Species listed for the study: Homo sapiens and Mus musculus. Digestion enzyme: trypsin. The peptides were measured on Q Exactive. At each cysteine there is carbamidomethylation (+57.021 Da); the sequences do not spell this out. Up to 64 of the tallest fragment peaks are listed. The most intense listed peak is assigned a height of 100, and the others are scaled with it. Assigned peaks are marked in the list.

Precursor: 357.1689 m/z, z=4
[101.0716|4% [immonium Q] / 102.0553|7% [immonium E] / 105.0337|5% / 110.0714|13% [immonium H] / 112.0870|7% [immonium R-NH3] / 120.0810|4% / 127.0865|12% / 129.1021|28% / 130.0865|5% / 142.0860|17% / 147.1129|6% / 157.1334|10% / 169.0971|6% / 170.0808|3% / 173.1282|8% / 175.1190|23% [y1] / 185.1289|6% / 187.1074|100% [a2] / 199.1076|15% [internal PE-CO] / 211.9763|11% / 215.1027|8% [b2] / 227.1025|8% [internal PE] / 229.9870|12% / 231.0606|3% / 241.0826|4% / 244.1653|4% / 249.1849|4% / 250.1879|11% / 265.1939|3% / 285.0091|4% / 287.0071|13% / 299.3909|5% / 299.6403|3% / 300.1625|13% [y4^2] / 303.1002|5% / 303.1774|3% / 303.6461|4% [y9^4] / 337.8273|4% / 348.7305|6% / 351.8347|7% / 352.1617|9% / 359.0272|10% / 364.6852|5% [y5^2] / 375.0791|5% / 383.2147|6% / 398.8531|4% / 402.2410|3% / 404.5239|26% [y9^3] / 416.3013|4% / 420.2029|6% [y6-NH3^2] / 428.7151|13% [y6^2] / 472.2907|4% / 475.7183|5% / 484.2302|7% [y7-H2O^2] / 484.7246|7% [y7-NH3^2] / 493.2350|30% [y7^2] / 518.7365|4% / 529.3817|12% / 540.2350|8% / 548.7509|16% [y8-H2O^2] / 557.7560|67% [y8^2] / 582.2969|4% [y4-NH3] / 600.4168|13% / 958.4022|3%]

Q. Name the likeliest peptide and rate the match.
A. DVPEEQEHMRR
Confidence: high, 99%